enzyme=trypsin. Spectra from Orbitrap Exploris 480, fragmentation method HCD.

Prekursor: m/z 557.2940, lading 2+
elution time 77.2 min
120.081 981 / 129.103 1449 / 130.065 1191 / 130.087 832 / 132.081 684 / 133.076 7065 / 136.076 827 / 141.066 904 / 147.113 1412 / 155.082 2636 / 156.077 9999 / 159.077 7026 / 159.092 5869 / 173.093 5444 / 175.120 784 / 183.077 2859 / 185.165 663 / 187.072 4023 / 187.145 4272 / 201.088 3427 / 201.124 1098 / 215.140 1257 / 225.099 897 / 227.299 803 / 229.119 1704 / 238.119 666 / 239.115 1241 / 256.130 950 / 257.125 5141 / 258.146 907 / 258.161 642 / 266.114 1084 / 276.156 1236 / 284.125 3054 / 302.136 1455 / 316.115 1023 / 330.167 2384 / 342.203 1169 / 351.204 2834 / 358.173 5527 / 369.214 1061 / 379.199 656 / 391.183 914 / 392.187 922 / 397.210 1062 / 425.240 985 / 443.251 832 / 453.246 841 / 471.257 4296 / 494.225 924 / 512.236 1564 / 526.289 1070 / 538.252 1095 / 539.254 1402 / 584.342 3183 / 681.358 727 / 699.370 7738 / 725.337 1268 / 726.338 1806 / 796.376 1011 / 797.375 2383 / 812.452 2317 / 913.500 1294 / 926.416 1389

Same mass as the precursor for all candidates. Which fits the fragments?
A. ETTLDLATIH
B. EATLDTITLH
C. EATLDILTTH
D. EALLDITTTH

EATLDILTTH, choice C. b and y ions matched in the spectrum: 1 for A, 7 for B, 10 for C and 5 for D.

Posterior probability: 0.99
Marked peaks: 156.077 is y(1); 257.125 is y(2); 358.173 is y(3); 471.257 is y(4); 584.342 is y(5); 699.370 is y(6); 812.452 is y(7); 913.500 is y(8); 201.088 is b(2); 302.136 is b(3); 239.115 is y(2)-H2O; 453.246 is y(4)-H2O; 681.358 is y(6)-H2O; 183.077 is b(2)-H2O; 284.125 is b(3)-H2O; 397.210 is b(4)-H2O; 512.236 is b(5)-H2O; 173.093 is a(2); 187.145 is internal-TL-CO; 201.124 is internal-LD-CO; 215.140 is internal-TL; 229.119 is internal-LD; 330.167 is internal-TLD; 342.203 is internal-LDI; 443.251 is internal-TLDI